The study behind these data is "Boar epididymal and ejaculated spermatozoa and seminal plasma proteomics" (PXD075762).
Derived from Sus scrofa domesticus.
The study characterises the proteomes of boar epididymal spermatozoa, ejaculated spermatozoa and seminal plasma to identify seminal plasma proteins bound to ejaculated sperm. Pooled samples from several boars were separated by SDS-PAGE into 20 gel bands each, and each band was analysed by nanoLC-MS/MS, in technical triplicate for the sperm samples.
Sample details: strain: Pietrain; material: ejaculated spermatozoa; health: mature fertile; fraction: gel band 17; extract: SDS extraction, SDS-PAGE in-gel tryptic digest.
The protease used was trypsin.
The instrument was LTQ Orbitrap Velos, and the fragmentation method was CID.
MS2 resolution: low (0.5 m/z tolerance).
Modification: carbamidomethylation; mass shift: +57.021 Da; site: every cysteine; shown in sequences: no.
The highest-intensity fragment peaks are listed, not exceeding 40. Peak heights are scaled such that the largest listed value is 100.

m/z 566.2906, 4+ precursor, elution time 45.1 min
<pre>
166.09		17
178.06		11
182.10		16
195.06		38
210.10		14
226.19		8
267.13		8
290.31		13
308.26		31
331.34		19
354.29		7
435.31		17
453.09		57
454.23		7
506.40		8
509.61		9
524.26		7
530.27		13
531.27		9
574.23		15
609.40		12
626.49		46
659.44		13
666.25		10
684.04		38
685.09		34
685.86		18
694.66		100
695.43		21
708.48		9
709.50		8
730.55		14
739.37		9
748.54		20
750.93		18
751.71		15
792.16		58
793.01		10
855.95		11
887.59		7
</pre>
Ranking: unidentified
Observed mass: 2261.133 Da